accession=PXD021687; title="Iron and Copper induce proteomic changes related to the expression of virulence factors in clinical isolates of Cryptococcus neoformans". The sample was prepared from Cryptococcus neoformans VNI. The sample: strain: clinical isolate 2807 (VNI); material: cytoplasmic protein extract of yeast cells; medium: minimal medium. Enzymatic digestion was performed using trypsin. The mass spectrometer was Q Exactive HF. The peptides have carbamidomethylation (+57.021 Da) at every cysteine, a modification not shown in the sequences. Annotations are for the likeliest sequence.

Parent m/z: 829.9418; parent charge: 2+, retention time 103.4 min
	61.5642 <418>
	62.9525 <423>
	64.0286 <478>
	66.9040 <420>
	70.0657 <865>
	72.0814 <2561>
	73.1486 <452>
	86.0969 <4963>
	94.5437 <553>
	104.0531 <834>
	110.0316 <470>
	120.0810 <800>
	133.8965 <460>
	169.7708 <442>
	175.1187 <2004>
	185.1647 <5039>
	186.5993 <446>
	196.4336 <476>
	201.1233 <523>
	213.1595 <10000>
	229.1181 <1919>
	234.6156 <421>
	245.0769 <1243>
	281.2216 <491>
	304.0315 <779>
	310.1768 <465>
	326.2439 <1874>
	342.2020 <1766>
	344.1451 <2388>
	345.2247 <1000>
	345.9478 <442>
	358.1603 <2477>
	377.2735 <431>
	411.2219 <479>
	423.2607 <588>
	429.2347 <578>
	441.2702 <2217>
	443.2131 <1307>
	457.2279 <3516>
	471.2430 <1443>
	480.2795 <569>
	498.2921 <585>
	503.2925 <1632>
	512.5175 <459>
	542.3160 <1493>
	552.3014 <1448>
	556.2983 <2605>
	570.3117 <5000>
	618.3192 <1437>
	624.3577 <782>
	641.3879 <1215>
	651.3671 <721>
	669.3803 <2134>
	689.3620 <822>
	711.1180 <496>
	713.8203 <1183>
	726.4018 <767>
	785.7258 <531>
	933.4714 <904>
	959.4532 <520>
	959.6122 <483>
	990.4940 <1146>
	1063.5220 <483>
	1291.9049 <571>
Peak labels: 175.1187 y1, 345.2247 y3, 503.2925 y5, 618.3192 y6, 689.3620 y7, 933.4714 y9, 990.4940 y10, 213.1595 b2, 326.2439 b3, 441.2702 b4, 570.3117 b5, 669.3803 b6, 726.4018 b7, 423.2607 b4-H2O, 552.3014 b5-H2O, 651.3671 b6-H2O, 185.1647 a2, 542.3160 a5, 641.3879 a6, 201.1233 int LD-CO, 229.1181 int LD, 245.0769 int DE, 342.2020 int LLD, 344.1451 int DEV, 358.1603 int LDE, 457.2279 int LDEV, 471.2430 int LLDE, 70.0657 imm P, 72.0814 imm V, 86.0969 imm L/I, 120.0810 imm F
Proposed sequence: VLLDEVGPFADGTAVR
Chance of being right: 99%
PTMs: none; Formula: C74H119N19O24; Precursor error: +0.9 ppm; Explained intensity: 76%; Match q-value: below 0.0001; From protein: Threonine dehydratase (CNAG_07529, J9VIL5); Species: Cryptococcus neoformans; Neutral mass: 1657.869 Da